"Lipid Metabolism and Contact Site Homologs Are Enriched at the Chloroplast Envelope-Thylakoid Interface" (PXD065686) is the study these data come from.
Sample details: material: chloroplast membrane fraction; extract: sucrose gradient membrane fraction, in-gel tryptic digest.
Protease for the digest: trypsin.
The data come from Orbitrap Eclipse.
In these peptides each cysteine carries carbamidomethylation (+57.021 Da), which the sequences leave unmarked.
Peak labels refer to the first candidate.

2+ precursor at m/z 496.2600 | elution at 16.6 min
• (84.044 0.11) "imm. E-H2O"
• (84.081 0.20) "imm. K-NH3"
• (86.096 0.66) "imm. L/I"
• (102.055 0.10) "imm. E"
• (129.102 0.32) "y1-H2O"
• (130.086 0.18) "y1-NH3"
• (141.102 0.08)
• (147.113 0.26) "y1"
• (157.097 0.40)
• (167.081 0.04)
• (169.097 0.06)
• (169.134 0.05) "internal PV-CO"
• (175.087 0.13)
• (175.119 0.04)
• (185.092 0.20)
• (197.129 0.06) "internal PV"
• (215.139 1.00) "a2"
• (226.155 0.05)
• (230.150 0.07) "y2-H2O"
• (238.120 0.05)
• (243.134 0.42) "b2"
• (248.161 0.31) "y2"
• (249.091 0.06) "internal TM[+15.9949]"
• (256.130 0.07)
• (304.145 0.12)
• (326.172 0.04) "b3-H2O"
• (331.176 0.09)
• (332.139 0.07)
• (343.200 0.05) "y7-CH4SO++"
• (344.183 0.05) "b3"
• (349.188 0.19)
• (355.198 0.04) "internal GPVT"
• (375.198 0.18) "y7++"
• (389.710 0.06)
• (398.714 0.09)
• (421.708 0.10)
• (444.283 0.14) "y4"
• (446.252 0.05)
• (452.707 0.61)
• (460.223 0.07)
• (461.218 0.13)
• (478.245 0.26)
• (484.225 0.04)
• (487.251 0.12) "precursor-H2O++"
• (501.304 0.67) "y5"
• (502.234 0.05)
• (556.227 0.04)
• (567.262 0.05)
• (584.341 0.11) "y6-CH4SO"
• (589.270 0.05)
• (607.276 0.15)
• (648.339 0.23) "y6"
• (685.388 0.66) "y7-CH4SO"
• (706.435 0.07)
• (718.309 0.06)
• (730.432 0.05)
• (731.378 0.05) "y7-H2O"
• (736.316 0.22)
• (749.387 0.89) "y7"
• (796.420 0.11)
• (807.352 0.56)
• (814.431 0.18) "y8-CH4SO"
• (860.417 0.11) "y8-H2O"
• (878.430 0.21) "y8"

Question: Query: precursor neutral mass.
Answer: In daltons, 990.505, from (m/z − 1.00728) × 2.

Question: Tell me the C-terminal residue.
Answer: K (lysine).

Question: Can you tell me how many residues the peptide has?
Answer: Residues: 9.

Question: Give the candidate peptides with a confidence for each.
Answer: LETM[+15.9949]GPVTK [high, 99%]

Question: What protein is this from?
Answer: Cytochrome P450-dit2 (KIW84_015703, A0A9D5H125, Pisum sativum), residues 348 to 356 (shared; other genes: 1).